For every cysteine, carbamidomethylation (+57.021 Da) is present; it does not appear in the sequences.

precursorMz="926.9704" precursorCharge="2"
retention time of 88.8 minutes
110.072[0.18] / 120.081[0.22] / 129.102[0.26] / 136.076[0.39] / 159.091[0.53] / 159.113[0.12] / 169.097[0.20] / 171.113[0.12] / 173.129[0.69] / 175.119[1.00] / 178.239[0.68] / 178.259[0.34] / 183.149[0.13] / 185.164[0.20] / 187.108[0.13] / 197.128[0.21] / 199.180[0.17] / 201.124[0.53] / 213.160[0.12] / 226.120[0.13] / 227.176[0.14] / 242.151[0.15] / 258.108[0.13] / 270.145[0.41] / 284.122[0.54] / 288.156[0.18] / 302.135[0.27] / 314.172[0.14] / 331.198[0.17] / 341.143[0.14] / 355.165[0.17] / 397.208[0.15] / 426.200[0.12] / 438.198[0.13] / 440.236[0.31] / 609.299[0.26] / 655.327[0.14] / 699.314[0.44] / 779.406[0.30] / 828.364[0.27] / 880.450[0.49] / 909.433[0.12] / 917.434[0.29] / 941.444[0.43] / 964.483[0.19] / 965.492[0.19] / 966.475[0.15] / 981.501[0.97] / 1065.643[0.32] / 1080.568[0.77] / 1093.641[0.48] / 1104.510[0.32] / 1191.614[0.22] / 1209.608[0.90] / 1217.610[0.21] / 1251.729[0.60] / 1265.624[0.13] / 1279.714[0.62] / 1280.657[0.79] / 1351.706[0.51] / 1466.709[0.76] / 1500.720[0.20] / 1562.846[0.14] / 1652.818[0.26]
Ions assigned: y1+ at 175.119, y5+ at 609.299, y7+ at 779.406, y8+ at 880.450, y9+ at 981.501, y10+ at 1080.568, y11+ at 1209.608, y12+ at 1280.657, y14+ at 1466.709, y16+ at 1652.818, b2+ at 201.124, b3+ at 288.156, y9-NH3+ at 964.483, y11-H2O+ at 1191.614, b3-H2O+ at 270.145, a2+ at 173.129, int VS-CO at 159.113, int VS-H2O at 169.097, int GI at 171.113, int VS at 187.108, int DAA at 258.108, int SVD-H2O at 284.122, int SVD at 302.135, Imm-F at 120.081, y9-NH3+ isotope at 965.492
Peptide: TVSVDAAEVTTGISAFER
Estimated probability: 0.99
Mods: none
Elemental formula: C79H129N21O30
Calculated monoisotopic mass: 1851.9214 Da
Error: +2.6 ppm
Matched intensity: 51%
Backbone bonds with an ion: 11 of 17
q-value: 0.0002
Neutral mass: 1851.926 Da
Order taken from the database: T1-V2, D5-A6, G12-I13, S14-E17

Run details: Species of origin: Moorella thermoacetica ATCC 39073. Experimental condition: strain: ATCC 39073. Digestion enzyme: trypsin. Run on Orbitrap Fusion Lumos, fragmented with HCD.